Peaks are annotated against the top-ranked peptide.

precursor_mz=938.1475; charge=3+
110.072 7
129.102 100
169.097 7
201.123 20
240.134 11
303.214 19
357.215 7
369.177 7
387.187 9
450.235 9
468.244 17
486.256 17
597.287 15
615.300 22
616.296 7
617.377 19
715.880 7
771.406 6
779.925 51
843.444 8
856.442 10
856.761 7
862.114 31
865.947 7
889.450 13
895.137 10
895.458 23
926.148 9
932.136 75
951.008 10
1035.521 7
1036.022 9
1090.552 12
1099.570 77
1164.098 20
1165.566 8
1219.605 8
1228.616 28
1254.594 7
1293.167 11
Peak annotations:
303.214 → y2
617.377 → y5
779.925 → y12(2+)
865.947 → y14(2+)
951.008 → y16(2+)
1099.570 → y19(2+)
1164.098 → y20(2+)
1228.616 → y21(2+)
862.114 → y22(3+)
895.137 → y23(3+)
357.215 → b3
486.256 → b4
615.300 → b5
1254.594 → b12
129.102 → y1-H2O
843.444 → y7-H2O
771.406 → y12-NH3(2+)
1090.552 → y19-H2O(2+)
1219.605 → y21-H2O(2+)
468.244 → b4-H2O
597.287 → b5-H2O
201.123 → a2
932.136 → precursor-H2O(3+)
169.097 → internal-PA
369.177 → internal-PAEA
387.187 → internal-KEE
What it could be:
  EVKEEPAEAVGDWRKNIEDKADRK (90%)
Elemental formula: C120H194N36O42; Calculated mass: 2811.4151 Da; Error: +2.0 ppm; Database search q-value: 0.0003; Protein: Troponin I (B9VJM2); Measured neutral mass: 2811.421 Da; Residues whose order the peaks leave open: P6-E8, A9-V10, G11-D12, W13-D19, K20-D22, R23-K24

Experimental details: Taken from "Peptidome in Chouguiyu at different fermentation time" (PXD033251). The sample analysed here came from Siniperca chuatsi. The study profiles the peptidome of Chouguiyu, a traditional fermented mandarin fish, after 0, 4 and 8 days of fermentation, with three samples per time point. It aims to identify ACE inhibitory peptides, their precursor proteins, and the microbes whose proteases may form them. Fish homogenised in 0.01 M HCl, ethanol precipitation of protein, desalting, lyophilisation, Oasis HLB and MCX cleanup; Easy-nLC 1200 C18 90 min gradient, Q Exactive HF-X positive mode, m/z 350-1500, data-dependent top-20 MS/MS. Conditions of this sample: material: fermented fish (Chouguiyu); treatment: spontaneous fermentation; time: 8 days fermentation; extract: peptide extract (0.01 M HCl, ethanol deproteinised). Undigested sample; no protease applied. MS/MS fragmentation: HCD.